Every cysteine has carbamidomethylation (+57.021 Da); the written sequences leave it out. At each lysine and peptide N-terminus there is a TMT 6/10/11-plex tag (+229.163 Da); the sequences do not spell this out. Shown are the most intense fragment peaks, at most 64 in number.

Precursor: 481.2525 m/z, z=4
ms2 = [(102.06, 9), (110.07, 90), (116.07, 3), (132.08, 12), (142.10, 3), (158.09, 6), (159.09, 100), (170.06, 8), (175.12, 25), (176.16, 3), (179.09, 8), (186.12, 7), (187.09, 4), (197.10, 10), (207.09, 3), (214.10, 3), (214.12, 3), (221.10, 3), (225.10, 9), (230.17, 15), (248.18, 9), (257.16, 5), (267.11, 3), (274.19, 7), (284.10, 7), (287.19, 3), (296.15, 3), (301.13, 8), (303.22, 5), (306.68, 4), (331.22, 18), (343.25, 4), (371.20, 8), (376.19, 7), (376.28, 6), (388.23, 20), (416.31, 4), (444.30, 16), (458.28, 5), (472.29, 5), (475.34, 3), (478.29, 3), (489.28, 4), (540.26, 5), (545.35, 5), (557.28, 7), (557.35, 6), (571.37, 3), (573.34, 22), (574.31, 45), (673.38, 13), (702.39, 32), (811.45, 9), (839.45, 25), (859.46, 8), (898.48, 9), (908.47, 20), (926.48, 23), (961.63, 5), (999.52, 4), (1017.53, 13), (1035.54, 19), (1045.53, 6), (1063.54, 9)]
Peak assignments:
  175.12 y(1) +R
  274.19 y(2) +V
  388.23 y(3) +N
  574.31 y(4) +W
  673.38 y(5) +V
  859.46 y(6) +W
  331.22 b(1) +T
  444.30 b(2) +L
  573.34 b(3) +E
  702.39 b(4) +E
  839.45 b(5) +H
  926.48 b(6) +S
  1063.54 b(7) +H
  158.09 y(1)-NH3
  257.16 y(2)-NH3
  371.20 y(3)-NH3
  557.28 y(4)-NH3
  908.47 b(6)-H2O
  1045.53 b(7)-H2O
  303.22 a(1)
  416.31 a(2)
  545.35 a(3)
  811.45 a(5)
  898.48 a(6)
  1035.54 a(7)
  186.12 internal-NV-CO
  197.10 internal-HS-CO
  207.09 internal-HS-H2O
  214.12 internal-NV
  225.10 internal-HS
  267.11 internal-EH
  301.13 internal-WN
  102.06 Imm-E
  110.07 Imm-H
  159.09 Imm-W
  230.17 whole tag
Rank 1: TLEEHSHWVWNVR
Confidence: 0.99
Also possible: n/a
Elemental formula: C85[13C]4H129N24[15N]O23
Error: +0.6 ppm
Explained intensity: 81%
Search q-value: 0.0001
Source protein: EARP and GARP complex-interacting protein 1 (EIPR1, Q53HC9)
Protein positions: 267-279
Taxon: Homo sapiens
Observed mass: 1920.981 Da

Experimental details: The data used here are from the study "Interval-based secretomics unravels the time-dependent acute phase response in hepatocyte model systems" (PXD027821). Taxonomy: Homo sapiens. Experimental condition: material: secretome (cell culture supernatant). The digesting enzyme was trypsin. Instrument for these spectra: Q Exactive.